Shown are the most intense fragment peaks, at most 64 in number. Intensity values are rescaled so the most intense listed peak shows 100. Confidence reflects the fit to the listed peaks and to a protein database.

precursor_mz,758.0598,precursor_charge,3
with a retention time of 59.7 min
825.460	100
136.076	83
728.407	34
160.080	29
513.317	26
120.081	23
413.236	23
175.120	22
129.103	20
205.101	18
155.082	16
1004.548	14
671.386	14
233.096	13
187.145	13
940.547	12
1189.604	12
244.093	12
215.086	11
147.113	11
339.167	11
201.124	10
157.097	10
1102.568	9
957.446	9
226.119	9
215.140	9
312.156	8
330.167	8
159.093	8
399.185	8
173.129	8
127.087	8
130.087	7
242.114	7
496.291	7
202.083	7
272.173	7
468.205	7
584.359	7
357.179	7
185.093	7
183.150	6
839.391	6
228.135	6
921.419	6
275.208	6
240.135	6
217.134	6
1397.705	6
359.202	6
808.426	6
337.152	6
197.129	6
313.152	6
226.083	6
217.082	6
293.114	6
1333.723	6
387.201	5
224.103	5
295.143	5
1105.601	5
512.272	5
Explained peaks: [(127.09, "internal PG-CO"), (136.08, "immonium Y"), (155.08, "internal PG"), (173.13, "internal SI-CO"), (175.12, "y1+"), (201.12, "internal SI"), (202.08, "internal SGG"), (224.10, "internal PGS-H2O"), (226.08, "b2-H2O+"), (228.14, "internal NL"), (242.11, "internal PGS"), (244.09, "b2+"), (313.15, "internal PGSA"), (339.17, "b3-H2O+"), (357.18, "b3+"), (413.24, "y8++"), (468.21, "b4-H2O+"), (496.29, "y4-NH3+"), (513.32, "y4+"), (584.36, "y5+"), (671.39, "y6+"), (728.41, "y7+"), (808.43, "y8-NH3+"), (825.46, "y8+"), (839.39, "b8-H2O+"), (1102.57, "y11+"), (1189.60, "y12+")]
ID: ENLELNGSILSGGYPGSAPLQR - strong, 90%
Theoretical neutral mass: 2271.1495 Da; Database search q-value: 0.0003; Protein match: Protein regulator of cytokinesis 1 (PRC1, O43663); Protein positions: 547-568; Protein's organism: Homo sapiens; Precursor neutral mass: 2271.158 Da

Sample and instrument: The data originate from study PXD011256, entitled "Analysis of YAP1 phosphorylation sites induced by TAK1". Organism: Homo sapiens. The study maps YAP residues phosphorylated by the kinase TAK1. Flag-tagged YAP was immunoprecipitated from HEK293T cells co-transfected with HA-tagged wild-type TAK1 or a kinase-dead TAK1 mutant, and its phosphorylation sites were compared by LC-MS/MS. Recorded for this sample: strain: HEK293T; material: cells; genotype: Flag-YAP with HA-TAK1 overexpression; extract: anti-Flag immunoprecipitate (YAP). Proteins were proteolysed with trypsin. Data were collected with HCD fragmentation on LTQ Orbitrap Elite.